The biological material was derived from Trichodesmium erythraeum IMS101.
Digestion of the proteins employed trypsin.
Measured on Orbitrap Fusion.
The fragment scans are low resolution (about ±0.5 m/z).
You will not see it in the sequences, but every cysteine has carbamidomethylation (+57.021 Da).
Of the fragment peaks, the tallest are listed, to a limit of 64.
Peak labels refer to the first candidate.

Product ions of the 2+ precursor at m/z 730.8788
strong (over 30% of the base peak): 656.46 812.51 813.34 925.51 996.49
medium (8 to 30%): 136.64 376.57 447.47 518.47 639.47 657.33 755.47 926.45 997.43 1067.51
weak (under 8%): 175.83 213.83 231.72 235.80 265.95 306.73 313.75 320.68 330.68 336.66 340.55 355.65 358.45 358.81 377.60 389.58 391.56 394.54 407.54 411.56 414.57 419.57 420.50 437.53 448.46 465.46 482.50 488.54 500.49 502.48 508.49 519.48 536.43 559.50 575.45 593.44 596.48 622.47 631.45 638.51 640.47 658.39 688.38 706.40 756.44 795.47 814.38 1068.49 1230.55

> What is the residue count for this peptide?
15 amino acid residues.

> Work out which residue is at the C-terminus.
Arginine [R].

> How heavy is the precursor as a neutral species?
M = (m/z − 1.00728) × 2 = 1459.743 Da.

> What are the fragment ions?
b4-H2O	447.47
b4-H2O+i	448.46
b5-H2O	518.47
b5-H2O+i	519.48
b5	536.43
y6	559.50
b6-H2O	631.45
y7-NH3	639.47
y7-NH3+i	640.47
y7	656.46
y7+i	657.33
b7-H2O	688.38
b7	706.40
y8	755.47
y8+i	756.44
y9-NH3	795.47
y9	812.51
y9+i	813.34
y10	925.51
y10+i	926.45
y11	996.49
y11+i	997.43
y12	1067.51
y12+i	1068.49

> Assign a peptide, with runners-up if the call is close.
* ETYAALGVPAGNAAR (prob. 99%)

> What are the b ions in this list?
b5 and b7.

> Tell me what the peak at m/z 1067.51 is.
That peak, m/z 1067.51, is y12: the last 12 residues (AALGVPAGNAAR), charge 1+.